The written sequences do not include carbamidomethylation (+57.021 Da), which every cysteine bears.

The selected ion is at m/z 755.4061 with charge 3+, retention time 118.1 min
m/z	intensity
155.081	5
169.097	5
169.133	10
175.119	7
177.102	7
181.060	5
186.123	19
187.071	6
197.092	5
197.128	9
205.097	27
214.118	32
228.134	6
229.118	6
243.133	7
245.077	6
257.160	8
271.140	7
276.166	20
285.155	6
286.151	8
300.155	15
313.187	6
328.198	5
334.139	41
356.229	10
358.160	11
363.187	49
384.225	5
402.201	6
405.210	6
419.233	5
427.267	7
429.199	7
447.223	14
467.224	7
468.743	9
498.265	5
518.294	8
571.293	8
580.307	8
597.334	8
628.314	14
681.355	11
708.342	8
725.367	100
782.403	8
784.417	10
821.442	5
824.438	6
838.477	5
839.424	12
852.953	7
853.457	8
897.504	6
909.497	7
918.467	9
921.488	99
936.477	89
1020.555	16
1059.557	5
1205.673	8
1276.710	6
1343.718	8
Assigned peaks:
175.119 → y1
571.293 → y5
286.151 → y5++
628.314 → y6
725.367 → y7
363.187 → y7++
824.438 → y8
921.488 → y9
1020.555 → y10
1205.673 → y12
1276.710 → y13
852.953 → y17++
909.497 → y18++
205.097 → b2
334.139 → b3
447.223 → b4
1343.718 → b13
708.342 → y7-NH3
177.102 → a2
155.081 → internal PG
169.133 → internal VP-CO
186.123 → internal GK
187.071 → internal GE
197.128 → internal VP
229.118 → internal LD
243.133 → internal EL
245.077 → internal DE
257.160 → internal AGK
300.155 → internal GEL
328.198 → internal AAGK
356.229 → internal AGKV
358.160 → internal LDE
429.199 → internal DELA
853.457 → y17++ 13C
Shortlist:
#1 FGELLDELAAGKVPVPGPQNGR - 99%
PTMs: none
Formula: C101H162N28O31
Calculated monoisotopic mass: 2263.1961 Da
Precursor error: +0.2 ppm
Taxon: Ruegeria pomeroyi
Precursor neutral mass: 2263.196 Da
Residues whose order the peaks leave open: F1-G2, D6-A9, G11-K12, P18-G21
Probably co-isolated: VNVGNIIGAVENM[Oxidation]PGTYLETR (3+, m/z 755.05): b2 214.118, y2 276.166, b3 313.187, y3 405.210, y4 518.294, b6 597.334, y5 681.355, y6 782.403, b9 838.477, y7 839.424, y8 936.477

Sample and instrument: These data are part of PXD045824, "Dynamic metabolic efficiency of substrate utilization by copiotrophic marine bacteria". Organisms in this study: Alteromonas macleodii and Ruegeria pomeroyi DSS-3. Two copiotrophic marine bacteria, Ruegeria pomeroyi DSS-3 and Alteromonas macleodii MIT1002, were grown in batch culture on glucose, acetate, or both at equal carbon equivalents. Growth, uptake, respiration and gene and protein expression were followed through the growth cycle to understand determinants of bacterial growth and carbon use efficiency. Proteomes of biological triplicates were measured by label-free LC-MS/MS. Protein extracts, tryptic digest; trap and C18 Reprosil-Gold nanoLC column, 190 min formic acid/acetonitrile gradient; Orbitrap Fusion, orbitrap MS1 at 240000 resolution, data-dependent ion-trap MS/MS, label-free. Experimental condition: strain: DSS-3; material: cells; medium: acetate. Peptides were generated by digestion with trypsin. Mass spectrometer used: Orbitrap Fusion.